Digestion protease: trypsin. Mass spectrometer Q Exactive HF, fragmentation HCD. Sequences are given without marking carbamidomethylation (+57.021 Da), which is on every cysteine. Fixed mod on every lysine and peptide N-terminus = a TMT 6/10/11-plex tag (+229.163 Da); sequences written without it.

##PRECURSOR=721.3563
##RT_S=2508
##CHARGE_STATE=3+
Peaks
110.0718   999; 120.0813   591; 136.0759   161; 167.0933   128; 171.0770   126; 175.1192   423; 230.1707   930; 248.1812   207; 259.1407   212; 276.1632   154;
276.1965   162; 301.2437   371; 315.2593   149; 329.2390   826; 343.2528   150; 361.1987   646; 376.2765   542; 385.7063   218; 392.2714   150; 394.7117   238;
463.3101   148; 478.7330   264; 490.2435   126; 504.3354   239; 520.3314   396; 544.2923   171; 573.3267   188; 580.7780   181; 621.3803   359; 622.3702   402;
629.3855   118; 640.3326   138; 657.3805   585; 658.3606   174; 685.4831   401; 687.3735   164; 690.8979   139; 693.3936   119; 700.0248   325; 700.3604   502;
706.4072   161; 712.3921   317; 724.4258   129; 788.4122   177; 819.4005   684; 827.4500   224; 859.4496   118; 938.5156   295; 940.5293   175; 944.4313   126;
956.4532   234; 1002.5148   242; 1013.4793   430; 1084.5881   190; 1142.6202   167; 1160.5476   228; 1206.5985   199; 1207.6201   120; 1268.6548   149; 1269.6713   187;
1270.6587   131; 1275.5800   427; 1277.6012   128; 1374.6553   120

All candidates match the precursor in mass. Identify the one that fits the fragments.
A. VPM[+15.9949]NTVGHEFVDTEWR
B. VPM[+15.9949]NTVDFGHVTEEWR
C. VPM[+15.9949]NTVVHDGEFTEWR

Option B: VPM[+15.9949]NTVDFGHVTEEWR. Matching the b and y ions to the spectrum gives 9 for A, 17 for B and 9 for C.

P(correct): 0.99
Marked peaks:
110.0718	imm(H)
120.0813	imm(F)
175.1192	y1
230.1707	intact tag
301.2437	a1
329.2390	b1
361.1987	y2
478.7330	y7^2
490.2435	y3
573.3267	b3
580.7780	y9^2
687.3735	b4
700.0248	parent-64^3
700.3604	parent-64^3 iso1
788.4122	b5
819.4005	y6
938.5156	b7-64
956.4532	y7
1002.5148	b7
1013.4793	y8
1160.5476	y9
1206.5985	b9
1275.5800	y10
1374.6553	y11